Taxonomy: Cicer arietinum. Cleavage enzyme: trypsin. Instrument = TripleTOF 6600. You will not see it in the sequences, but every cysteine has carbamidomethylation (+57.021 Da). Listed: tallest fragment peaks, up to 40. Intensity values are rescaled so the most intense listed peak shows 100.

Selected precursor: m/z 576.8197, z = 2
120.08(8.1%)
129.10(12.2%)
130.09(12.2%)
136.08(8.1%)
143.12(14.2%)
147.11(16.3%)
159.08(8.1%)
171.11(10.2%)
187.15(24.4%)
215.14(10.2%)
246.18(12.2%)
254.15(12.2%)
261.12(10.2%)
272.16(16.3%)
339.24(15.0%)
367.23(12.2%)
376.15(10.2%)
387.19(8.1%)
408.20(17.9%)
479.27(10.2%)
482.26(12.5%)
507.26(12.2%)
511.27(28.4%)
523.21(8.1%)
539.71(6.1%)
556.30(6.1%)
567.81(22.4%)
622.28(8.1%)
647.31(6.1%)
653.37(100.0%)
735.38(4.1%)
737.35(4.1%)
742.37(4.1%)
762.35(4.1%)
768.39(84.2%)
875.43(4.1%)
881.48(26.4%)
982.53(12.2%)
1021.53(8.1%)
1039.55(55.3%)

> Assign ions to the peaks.
| m/z | ion |
|---|---|
| 147.11 | y1 |
| 246.18 | y2 |
| 653.37 | y5 |
| 768.39 | y6 |
| 881.48 | y7 |
| 982.53 | y8 |
| 1039.55 | y9 |
| 171.11 | b2 |
| 272.16 | b3 |
| 130.09 | y1-NH3 |
| 1021.53 | y9-H2O |
| 511.27 | y9-H2O^2 |
| 254.15 | b3-H2O |
| 367.23 | b4-H2O |
| 482.26 | b5-H2O |
| 742.37 | b7-H2O |
| 143.12 | a2 |
| 567.81 | precursor-H2O^2 |
| 187.15 | int(TI-CO) |
| 215.14 | int(TI) |
| 261.12 | int(PY) |
| 376.15 | int(DPY) |
| 387.19 | int(GTID) |
| 120.08 | imm F |
| 136.08 | imm Y |

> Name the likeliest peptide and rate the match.
LGTIDPYFVK
Certainty: high, 99%